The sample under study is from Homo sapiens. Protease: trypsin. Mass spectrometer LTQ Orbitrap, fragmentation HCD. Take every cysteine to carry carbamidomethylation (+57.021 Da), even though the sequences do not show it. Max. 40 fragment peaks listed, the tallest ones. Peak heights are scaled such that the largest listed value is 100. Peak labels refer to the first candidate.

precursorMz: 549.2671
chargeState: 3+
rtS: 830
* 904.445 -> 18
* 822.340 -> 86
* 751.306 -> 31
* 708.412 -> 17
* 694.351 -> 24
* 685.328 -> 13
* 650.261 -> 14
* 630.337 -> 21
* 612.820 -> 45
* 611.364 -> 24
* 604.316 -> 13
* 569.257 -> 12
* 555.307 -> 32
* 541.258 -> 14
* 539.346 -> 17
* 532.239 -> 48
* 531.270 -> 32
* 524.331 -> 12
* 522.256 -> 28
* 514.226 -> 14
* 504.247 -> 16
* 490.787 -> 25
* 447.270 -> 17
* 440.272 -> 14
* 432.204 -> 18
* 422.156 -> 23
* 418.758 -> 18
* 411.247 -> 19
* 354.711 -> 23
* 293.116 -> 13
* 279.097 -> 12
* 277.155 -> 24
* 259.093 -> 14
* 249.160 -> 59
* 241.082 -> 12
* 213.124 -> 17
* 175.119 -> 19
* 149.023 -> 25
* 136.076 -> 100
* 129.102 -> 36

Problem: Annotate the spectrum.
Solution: y_3 +HRK = 440.27; y_4 +V = 539.35; y_7++ +PSI = 418.76; y_8++ +G = 447.27; y_9++ +S = 490.79; y_10++ +E = 555.31; y_11++ +D = 612.82; y_12++ +Y = 694.35; b_2 +Q[Deamidated]E = 259.09; b_3 +Y = 422.16; y_1-H2O = 129.10; b_2-H2O = 241.08; Y immonium = 136.08

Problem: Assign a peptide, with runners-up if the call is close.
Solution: Q[Deamidated]EYDESGPSIVHRK
Confidence: near certain, 98%

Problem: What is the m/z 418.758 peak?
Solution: m/z 418.758 is assigned as y_7++, that is, the last 7 residues (PSIVHRK), charge 2+.